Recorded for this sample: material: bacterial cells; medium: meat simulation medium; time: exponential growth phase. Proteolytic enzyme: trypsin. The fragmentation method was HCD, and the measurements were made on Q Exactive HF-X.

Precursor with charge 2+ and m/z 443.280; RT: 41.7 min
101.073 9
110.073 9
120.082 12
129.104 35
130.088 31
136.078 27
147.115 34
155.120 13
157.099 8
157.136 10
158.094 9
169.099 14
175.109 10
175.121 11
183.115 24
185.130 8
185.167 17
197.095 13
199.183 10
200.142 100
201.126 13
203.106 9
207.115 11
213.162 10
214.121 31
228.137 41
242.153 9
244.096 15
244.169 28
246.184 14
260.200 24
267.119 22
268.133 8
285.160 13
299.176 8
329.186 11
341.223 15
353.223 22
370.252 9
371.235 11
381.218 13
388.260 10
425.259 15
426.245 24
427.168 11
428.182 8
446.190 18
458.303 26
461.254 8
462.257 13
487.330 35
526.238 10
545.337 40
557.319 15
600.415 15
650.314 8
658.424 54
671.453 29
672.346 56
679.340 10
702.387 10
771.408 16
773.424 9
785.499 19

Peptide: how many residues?
The peptide has 8 residues.

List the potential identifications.
  NLISPTIK (almost certain, 98%)

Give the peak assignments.
y1-H2O (129.104), y1-NH3 (130.088), y1 (147.115), a2 (200.142), b2 (228.137), y2 (260.200), b3 (341.223), y4 (458.303), y5 (545.337), y6 (658.424)

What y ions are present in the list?
y1, y2, y4, y5 and y6.

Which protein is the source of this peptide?
FAD-dependent oxidoreductase (KII88_06195, A0AB35G018, Leuconostoc gelidum), residues 312 to 319.